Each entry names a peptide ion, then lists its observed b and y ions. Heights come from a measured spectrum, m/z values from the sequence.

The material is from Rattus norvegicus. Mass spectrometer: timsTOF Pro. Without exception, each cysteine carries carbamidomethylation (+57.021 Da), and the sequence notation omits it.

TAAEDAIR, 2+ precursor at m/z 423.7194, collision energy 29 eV
  288.203/12 <y2>
  359.240/20 <y3>
  474.267/10 <y4>
  603.310/17 <y5>
  674.347/100 <y6>
  745.384/14 <y7>

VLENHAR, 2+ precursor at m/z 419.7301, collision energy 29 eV
  213.160/5 <b2>
  246.156/7 <y2>
  342.202/6 <b3>
  383.215/17 <y3>
  497.258/41 <y4>
  593.304/3 <b5>
  626.300/100 <y5>
  664.341/4 <b6>
  739.385/57 <y6>

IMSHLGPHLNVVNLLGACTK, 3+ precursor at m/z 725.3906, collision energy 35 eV
  437.224/99 <b8(2+)>
  469.223/92 <b4>
  536.250/56 <y5>
  550.787/74 <b10(2+)>
  582.307/51 <b5>
  600.321/68 <b11(2+)>
  649.334/22 <y6>
  649.856/51 <b12(2+)>
  651.366/100 <y12(2+)>
  706.877/91 <b13(2+)>
  719.895/40 <y13(2+)>
  762.418/40 <y7>
  763.419/41 <b14(2+)>
  796.932/58 <y15(2+)>
  819.961/59 <b15(2+)>
  848.472/79 <b16(2+)>
  876.461/52 <y8>
  965.520/70 <y18(2+)>
  975.529/47 <y9>
  986.524/36 <b9>
  1031.040/42 <y19(2+)>
  1074.598/19 <y10>
  1298.704/50 <b12>

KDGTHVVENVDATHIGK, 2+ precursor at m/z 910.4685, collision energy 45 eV
  402.198/100 <b4>
  454.277/68 <y4>
  626.362/35 <y6>
  638.326/57 <b6>
  737.394/49 <b7>
  1083.543/36 <y10>
  1182.611/25 <y11>
  1265.612/49 <b12>
  1366.660/59 <b13>

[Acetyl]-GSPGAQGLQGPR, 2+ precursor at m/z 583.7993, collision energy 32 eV
  272.172/26 <y2>
  412.183/40 <b5>
  540.241/26 <b6>
  570.336/16 <y5>
  597.263/17 <b7>
  627.357/100 <y6>
  755.416/90 <y7>
  1067.559/13 <y11>

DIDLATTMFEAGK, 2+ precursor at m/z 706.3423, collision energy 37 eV
  229.118/37 <b2>
  344.145/100 <b3>
  404.214/53 <y4>
  457.229/34 <b4>
  528.266/29 <b5>
  551.282/20 <y5>
  629.314/28 <b6>
  682.323/31 <y6>
  783.371/17 <y7>
  884.418/46 <y8>
  955.455/38 <y9>
  1068.539/23 <y10>
  1137.513/16 <b10>
  1183.566/21 <y11>

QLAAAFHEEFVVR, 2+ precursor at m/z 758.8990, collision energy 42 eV
  313.187/100 <b3>
  384.224/54 <b4>
  455.261/26 <b5>
  520.324/62 <y4>
  649.367/29 <y5>
  739.389/35 <b7>
  778.409/21 <y6>
  915.468/20 <y7>
  1062.537/57 <y8>
  1133.574/43 <y9>
  1204.611/36 <y10>
  1275.648/40 <y11>

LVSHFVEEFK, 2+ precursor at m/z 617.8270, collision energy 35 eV
  213.160/12 <b2>
  294.181/36 <y2>
  423.224/37 <y3>
  437.251/36 <b4>
  552.266/24 <y4>
  584.319/31 <b5>
  651.335/24 <y5>
  683.388/48 <b6>
  798.403/64 <y6>
  812.430/18 <b7>
  935.462/25 <y7>
  941.473/26 <b8>
  1022.494/100 <y8>
  1088.541/23 <b9>
  1121.563/5 <y9>

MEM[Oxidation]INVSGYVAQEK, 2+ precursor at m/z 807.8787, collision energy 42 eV
  408.126/100 <b3>
  475.251/70 <y4>
  574.320/67 <y5>
  635.253/38 <b5>
  734.321/70 <b6>
  737.383/68 <y6>
  794.404/48 <y7>
  878.375/33 <b8>
  881.436/62 <y8>
  980.505/78 <y9>
  1041.438/78 <b9>
  1094.548/28 <y10>
  1140.506/60 <b10>
  1207.632/27 <y11>

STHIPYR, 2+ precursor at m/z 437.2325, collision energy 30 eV
  326.146/37 <b3>
  338.182/25 <y2>
  435.235/100 <y3>
  548.319/34 <y4>
  685.378/46 <y5>
  786.426/34 <y6>

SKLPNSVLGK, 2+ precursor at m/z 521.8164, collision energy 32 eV
  216.134/46 <b2>
  317.218/79 <y3>
  329.218/68 <b3>
  416.287/49 <y4>
  426.271/9 <b4>
  503.319/53 <y5>
  617.362/85 <y6>
  714.414/100 <y7>
  726.414/41 <b7>
  827.499/89 <y8>